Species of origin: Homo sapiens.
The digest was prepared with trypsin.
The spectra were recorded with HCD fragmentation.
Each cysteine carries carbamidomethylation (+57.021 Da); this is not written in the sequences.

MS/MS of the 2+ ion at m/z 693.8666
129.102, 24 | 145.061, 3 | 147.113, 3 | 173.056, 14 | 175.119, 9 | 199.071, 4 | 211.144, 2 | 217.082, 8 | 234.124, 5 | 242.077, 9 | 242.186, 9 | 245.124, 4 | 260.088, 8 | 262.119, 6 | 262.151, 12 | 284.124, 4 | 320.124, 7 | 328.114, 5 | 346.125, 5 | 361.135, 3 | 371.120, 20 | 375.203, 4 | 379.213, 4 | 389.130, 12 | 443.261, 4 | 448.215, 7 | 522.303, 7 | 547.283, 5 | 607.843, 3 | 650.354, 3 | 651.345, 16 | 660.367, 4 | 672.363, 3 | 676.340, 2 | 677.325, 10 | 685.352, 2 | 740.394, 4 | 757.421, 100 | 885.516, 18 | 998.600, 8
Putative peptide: [+43.0058]-ESELKPLVGESR
Reliability: very strong
PTMs: carbamylation on the N-terminus; Monoisotopic mass: 1385.7151 Da; Explained intensity: 73%; Bond coverage: 10 of 11; Protein: Intermembrane lipid transfer protein VPS13C (VPS13C, Q709C8); Location: 1569-1580; Precursor neutral mass: 1385.719 Da
Labelled peaks: y7 (757.421); b3-H2O (371.120); y8 (885.516); b1 (173.056); b3 (389.130); y2 (262.151); y1 (175.119); int(LK) (242.186); b2-H2O (242.077); y9 (998.600); int(SE) (217.082); b2 (260.088); y4 (448.215); y5 (547.283); int(SE-H2O) (199.071); y6 (660.367); y2-NH3 (245.124); y7^2 (379.213); y7-NH3 (740.394); y8^2 (443.261); y11^2 (607.843); a3 (361.135); a1 (145.061); precursor-NH3^2 (685.352); int(PL) (211.144)